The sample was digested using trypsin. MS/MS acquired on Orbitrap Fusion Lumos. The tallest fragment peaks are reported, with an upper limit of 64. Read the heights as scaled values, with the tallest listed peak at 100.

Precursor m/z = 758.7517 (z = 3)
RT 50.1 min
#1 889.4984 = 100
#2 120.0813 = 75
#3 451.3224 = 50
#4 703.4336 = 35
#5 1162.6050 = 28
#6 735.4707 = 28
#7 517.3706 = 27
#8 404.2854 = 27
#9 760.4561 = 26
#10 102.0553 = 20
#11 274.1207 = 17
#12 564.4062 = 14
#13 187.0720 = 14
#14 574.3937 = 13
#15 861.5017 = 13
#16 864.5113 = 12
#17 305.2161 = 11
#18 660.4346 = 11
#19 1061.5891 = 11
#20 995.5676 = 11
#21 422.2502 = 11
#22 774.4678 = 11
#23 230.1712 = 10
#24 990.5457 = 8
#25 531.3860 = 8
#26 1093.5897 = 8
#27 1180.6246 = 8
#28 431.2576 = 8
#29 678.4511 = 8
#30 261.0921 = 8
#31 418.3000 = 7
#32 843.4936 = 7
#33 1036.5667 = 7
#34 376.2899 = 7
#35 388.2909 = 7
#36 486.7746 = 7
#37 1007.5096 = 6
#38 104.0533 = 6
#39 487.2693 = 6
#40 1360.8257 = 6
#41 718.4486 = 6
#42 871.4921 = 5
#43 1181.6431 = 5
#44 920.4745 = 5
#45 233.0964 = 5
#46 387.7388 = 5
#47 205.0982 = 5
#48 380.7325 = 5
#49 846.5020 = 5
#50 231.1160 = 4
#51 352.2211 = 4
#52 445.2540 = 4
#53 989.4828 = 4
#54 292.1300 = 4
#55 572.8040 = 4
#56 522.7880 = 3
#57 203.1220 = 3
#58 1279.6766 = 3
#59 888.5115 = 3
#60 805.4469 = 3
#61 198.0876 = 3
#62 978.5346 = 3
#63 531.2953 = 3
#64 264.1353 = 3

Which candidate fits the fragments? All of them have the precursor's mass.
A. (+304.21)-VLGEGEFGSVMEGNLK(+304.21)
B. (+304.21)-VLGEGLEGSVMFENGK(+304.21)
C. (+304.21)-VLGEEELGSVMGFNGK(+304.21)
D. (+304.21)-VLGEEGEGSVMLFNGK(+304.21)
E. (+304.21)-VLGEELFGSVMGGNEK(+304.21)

A - (+304.21)-VLGEGEFGSVMEGNLK(+304.21). Matched b and y ions per candidate: 16 for A, 6 for B, 5 for C, 7 for D and 5 for E.

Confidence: 0.99
What each peak is: 889.4984 is b6 | 120.0813 is imm F | 451.3224 is y1 | 703.4336 is b4 | 1162.6050 is b9-H2O | 735.4707 is y4 | 517.3706 is b2 | 404.2854 is b1 | 760.4561 is b5 | 102.0553 is imm E | 274.1207 is int(FGS-H2O) | 564.4062 is y2 | 187.0720 is int(GE) | 574.3937 is b3 | 861.5017 is a6 | 864.5113 is y5 | 305.2161 is whole tag | 660.4346 is y3-H2O | 995.5676 is y6 | 1093.5897 is b8 | 1180.6246 is b9 | 678.4511 is y3 | 261.0921 is int(ME) | 1036.5667 is b7 | 376.2899 is a1 | 104.0533 is imm M | 718.4486 is y4-NH3 | 871.4921 is b6-H2O | 233.0964 is int(ME-CO) | 205.0982 is int(FG) | 846.5020 is y5-H2O | 231.1160 is int(VM) | 292.1300 is int(FGS) | 203.1220 is int(VM-CO) | 1279.6766 is b10 | 978.5346 is y6-NH3